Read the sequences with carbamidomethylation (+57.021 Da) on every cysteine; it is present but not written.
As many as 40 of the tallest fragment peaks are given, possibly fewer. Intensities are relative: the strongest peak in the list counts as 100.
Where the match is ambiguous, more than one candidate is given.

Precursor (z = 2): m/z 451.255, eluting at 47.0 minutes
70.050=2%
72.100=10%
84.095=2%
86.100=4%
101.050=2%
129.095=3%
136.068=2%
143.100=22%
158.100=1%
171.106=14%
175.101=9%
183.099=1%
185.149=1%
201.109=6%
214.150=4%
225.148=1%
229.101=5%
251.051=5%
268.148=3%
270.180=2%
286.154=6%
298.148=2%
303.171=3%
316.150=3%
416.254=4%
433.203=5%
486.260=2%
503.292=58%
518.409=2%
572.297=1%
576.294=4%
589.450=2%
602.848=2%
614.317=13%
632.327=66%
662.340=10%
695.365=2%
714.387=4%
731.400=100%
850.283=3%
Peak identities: 416.254 y3, 503.292 y4, 731.400 y6, 486.260 b5, 614.317 b6, 714.387 y6-NH3, 316.150 int. IDS
Proposed sequence: GIIDSQIR
Conf.: 25%
Not ruled out: GLDLTNLR [20%]; anything else [55%]
The fragments do not clearly separate these candidates.
Observed mass: 900.495 Da

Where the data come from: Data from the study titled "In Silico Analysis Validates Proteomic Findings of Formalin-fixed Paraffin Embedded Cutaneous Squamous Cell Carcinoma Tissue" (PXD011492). organism=Homo sapiens. Recorded for this sample: material: skin tissue, formalin-fixed paraffin-embedded, laser-capture microdissected; clinical group: cutaneous squamous cell carcinoma tumor. The proteins were cleaved with trypsin. Acquired on LTQ Orbitrap.